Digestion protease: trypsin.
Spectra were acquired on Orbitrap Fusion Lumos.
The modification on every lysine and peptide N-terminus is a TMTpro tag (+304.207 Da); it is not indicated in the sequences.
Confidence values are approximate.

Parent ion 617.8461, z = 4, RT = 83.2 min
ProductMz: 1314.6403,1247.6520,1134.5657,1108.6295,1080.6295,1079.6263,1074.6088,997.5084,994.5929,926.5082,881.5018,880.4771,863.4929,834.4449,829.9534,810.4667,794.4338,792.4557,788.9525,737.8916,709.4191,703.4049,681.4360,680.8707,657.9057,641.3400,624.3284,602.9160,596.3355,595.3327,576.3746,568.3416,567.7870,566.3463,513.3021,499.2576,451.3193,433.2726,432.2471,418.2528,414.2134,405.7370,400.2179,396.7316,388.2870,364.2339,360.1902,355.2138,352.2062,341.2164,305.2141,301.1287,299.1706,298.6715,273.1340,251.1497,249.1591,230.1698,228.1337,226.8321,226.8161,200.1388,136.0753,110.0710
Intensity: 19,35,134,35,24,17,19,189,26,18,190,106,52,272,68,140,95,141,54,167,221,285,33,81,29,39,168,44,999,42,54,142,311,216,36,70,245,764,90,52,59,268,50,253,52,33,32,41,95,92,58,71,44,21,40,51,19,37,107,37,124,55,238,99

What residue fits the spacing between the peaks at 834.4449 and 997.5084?
The two peaks differ by 163.0635; this matches tyrosine (Y), residue mass 163.0633.

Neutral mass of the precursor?
2467.355 Da; that is (m/z − 1.00728) times 4.

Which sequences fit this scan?
QYITALNIIHYMHDK (prob. 99%)

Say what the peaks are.
y1 = 451.3193, y2 = 566.3463, y3 = 703.4049, y3²⁺ = 352.2062, y4 = 834.4449, y5 = 997.5084, y5²⁺ = 499.2576, y6 = 1134.5657, y6²⁺ = 567.7870, y7 = 1247.6520, y7²⁺ = 624.3284, y8²⁺ = 680.8707, y9²⁺ = 737.8916, y10²⁺ = 794.4338, y11²⁺ = 829.9534, y12²⁺ = 880.4771, b1 = 433.2726, b2 = 596.3355, b3 = 709.4191, b4 = 810.4667, b5 = 881.5018, b6 = 994.5929, b7 = 1108.6295, b4-H2O = 792.4557, b5-H2O = 863.4929, a2 = 568.3416, a7 = 1080.6295, int(LN-CO) = 200.1388, int(LN) = 228.1337, int(IH) = 251.1497, int(HY-CO) = 273.1340, int(ALN) = 299.1706, int(HY) = 301.1287, int(LNI) = 341.2164, int(IIH) = 364.2339, int(TALN) = 400.2179, int(IHY) = 414.2134, imm. H = 110.0710, imm. Y = 136.0753, whole tag = 305.2141